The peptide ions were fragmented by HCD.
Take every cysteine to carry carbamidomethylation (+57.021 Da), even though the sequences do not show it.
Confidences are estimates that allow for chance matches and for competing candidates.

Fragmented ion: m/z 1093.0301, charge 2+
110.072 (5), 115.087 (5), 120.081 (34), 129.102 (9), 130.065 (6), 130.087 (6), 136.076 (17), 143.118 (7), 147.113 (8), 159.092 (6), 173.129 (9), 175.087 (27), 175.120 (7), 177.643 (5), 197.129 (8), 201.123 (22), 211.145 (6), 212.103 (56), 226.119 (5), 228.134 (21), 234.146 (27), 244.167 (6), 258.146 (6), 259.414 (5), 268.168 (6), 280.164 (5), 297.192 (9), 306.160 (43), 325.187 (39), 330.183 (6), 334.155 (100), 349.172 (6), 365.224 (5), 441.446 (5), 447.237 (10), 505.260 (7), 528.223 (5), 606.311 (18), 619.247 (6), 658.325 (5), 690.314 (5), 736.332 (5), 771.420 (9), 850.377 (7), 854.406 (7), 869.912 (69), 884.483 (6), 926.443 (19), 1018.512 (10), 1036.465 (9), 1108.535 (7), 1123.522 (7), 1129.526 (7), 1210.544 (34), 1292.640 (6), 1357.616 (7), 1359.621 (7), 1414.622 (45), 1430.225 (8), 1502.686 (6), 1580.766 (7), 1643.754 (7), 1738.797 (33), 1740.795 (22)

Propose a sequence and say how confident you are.
FWLPNIGFSSSVDETGVDSK
Posterior probability: 99%

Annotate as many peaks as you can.
  334.155 b2
  869.912 y17^2
  212.103 PN internal
  1414.622 y14
  306.160 a2
  325.187 LPN internal
  120.081 Imm-F
  1210.544 y12
  1738.797 y17
  234.146 y2
  228.134 NI internal
  926.443 y18^2
  606.311 y6
  447.237 b3
  129.102 y1-H2O
  1036.465 y10
  771.420 b6
  147.113 y1
  1357.616 y13
  505.260 y5
  850.377 y8
  1123.522 y11
  349.172 y3
  159.092 Imm-W
  211.145 LP internal
  130.087 y1-NH3
  258.146 TGV internal
  658.325 b5

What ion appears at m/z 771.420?
m/z 771.420: b6, the first 6 residues (FWLPNI), charge 1+.

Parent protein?
Protein AHNAK2 (AHNAK2, Q8IVF2), residues 5647 to 5666.